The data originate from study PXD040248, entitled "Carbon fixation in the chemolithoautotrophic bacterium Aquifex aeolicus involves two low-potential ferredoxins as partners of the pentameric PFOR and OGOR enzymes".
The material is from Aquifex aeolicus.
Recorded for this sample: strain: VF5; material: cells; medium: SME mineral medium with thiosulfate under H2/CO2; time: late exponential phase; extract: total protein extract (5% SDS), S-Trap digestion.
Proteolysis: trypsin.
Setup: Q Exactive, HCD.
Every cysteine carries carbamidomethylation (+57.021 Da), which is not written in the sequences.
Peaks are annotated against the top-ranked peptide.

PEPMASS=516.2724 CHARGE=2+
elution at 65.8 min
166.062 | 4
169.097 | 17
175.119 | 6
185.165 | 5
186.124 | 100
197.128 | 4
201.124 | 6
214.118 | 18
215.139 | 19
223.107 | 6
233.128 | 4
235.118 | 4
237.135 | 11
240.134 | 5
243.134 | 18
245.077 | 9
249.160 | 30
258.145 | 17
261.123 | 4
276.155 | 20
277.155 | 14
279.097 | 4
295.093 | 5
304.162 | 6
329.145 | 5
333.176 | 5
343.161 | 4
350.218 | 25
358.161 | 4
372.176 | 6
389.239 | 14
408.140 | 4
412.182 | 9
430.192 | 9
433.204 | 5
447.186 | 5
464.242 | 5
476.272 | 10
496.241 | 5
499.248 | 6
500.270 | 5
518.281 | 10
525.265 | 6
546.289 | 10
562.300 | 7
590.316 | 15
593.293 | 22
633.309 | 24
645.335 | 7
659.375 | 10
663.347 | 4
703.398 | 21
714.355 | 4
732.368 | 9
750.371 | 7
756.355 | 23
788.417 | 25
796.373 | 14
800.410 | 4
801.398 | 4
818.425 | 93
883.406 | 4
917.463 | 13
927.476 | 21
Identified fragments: 186.124 -> a2, 214.118 -> b2, 258.145 -> y2-H2O, 276.155 -> y2, 329.145 -> b3, 343.161 -> internal-DLN, 389.239 -> y3, 430.192 -> internal-DLNS, 476.272 -> y4, 590.316 -> y5, 703.398 -> y6, 800.410 -> y7-H2O, 801.398 -> y7-NH3, 818.425 -> y7
Assignment: NVDLNSLEK (near certain)
Modified residues: none; Intensity explained: 41%; Cleavages seen: 6 of 8; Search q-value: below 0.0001; From protein: Uncharacterized protein (aq_644, O66885); Species: Aquifex aeolicus; Order not fixed by the main ion series: N1-V2, E8-K9
Apparently also in the isolation window: IVHPDTSYDELEK, 3+, precursor 515.92. Ions: 350.218 -> b3, 518.281 -> y4, 562.300 -> b5, 633.309 -> y5, 663.347 -> b6, 796.373 -> y6, 883.406 -> y7